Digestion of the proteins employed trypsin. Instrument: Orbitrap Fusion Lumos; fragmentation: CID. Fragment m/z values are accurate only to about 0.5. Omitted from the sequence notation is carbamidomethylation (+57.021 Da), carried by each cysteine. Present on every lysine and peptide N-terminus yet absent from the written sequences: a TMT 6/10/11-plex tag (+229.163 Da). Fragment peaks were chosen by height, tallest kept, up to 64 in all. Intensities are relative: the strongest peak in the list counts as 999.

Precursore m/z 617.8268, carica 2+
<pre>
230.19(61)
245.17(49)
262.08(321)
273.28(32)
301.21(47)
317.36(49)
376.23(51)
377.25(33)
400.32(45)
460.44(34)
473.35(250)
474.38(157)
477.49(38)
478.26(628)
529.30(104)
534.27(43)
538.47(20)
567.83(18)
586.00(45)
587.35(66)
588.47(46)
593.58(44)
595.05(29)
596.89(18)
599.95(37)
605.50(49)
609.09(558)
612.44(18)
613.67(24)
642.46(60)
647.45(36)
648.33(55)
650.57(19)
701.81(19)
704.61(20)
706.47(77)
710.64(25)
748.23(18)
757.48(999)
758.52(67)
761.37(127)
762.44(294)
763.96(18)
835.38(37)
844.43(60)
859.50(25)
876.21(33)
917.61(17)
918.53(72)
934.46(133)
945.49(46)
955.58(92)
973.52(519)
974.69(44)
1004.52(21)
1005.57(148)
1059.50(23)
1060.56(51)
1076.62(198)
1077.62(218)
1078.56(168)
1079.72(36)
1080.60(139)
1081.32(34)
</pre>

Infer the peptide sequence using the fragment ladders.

The uncharged mass of the precursor at m/z 617.8268 (2+) is 1233.639 Da.

From a start of water plus a proton (19.018), the y ions read from the C-terminal end:
y2 262.08: +243.06 = maybe D + Q, or E + N, or G + W, or R + S; order not shown
y4 478.26: +216.18 = maybe D + T, or E + S; order not shown
y6 706.47: +228.21 = maybe D + L/I, or E + V, or M + P, or N + N; order not shown
y7 835.38: +128.91 = E
y8 934.46: +99.08 = V
From the end of the y ladder to the whole peptide (MH+): 300.19 = A with the terminal +229.16

b series, read from the N-terminus, beginning at a proton (1.007):
b1 301.21: +300.20 = A with the terminal +229.16
b2 400.32: +99.11 = V
b3 529.30: +128.98 = E
b4 642.46: +113.16 = L/I
b5 757.48: +115.02 = D
b6 844.43: +86.95 = S
b7 973.52: +129.09 = E
b8 1060.56: +87.04 = S
Delta mass, final b ion to full peptide (MH+ minus water): 156.08 = R

The assignment is AVELDSESR, and calculation gives its mass as 1233.640 Da. These steps cannot tell L from I.

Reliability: near certain, 99%
Matched peaks: 757.48 b5 | 478.26 y4 | 609.09 precursor-H2O²⁺ | 973.52 b7 | 262.08 y2 | 934.46 y8 | 529.30 b3 | 955.58 b7-H2O | 706.47 y6 | 758.52 b5 M+1 | 844.43 b6 | 642.46 b4 | 1060.56 b8 | 245.17 y2-NH3 | 301.21 b1 | 945.49 a7 | 400.32 b2 | 974.69 b7 M+1 | 835.38 y7 | 273.28 a1